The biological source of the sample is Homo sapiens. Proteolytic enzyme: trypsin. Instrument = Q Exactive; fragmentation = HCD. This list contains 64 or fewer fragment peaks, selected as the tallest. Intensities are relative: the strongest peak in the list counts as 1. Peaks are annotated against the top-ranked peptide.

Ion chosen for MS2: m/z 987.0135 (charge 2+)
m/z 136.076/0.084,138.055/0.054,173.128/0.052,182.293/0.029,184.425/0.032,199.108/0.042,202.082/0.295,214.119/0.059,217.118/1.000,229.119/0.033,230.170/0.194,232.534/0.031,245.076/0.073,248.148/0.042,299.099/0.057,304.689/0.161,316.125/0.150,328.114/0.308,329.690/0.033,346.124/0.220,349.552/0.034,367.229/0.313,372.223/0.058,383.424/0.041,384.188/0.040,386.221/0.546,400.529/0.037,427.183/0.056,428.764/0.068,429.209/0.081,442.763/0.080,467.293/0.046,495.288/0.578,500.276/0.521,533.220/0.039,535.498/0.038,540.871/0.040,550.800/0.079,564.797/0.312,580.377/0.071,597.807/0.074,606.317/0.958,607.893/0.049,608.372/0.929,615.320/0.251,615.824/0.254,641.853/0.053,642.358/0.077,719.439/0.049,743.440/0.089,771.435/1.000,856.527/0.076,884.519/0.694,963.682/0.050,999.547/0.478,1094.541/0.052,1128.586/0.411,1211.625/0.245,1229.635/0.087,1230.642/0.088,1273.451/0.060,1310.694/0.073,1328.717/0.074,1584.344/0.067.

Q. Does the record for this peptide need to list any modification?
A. Yes, the peptide bears a TMT 6/10/11-plex tag on the N-terminus.

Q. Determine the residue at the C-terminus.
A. Residue: threonine (T).

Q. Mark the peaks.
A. 217.118 (y2 +PT), 367.229 (b1 +(tmt)-H), 495.288 (b2 +Q), 608.372 (b3 +L), 771.435 (b4 +Y), 884.519 (b5 +I), 999.547 (b6 +D), 1128.586 (b7 +E), 564.797 (b7²⁺), 1229.635 (b8 +T), 615.320 (b8²⁺), 199.108 (y2-H2O), 1211.625 (b8-H2O), 606.317 (b8-H2O²⁺), 1310.694 (b9-H2O), 467.293 (a2), 580.377 (a3), 743.440 (a4), 856.527 (a5), 202.082 (internal NS), 214.119 (internal VN), 229.119 (internal ID), 245.076 (internal DE), 316.125 (internal NSN), 328.114 (internal DET-H2O), 346.124 (internal DET), 429.209 (internal NSNI), 136.076 (Y immonium), 230.170 (cleaved tag), 615.824 (b8²⁺ iso1), 1230.642 (b8 iso1)

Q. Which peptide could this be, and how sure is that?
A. (tmt)-HQLYIDETVNSNIPT
P(correct): 0.99

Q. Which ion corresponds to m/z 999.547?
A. The m/z 999.547 peak is b6, meaning the first 6 residues (HQLYID), charge 1+.

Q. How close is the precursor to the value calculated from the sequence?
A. With a calculated m/z of 987.0125, the error comes to +1.0 ppm.

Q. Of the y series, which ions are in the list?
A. y2.

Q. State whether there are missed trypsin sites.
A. No site was missed.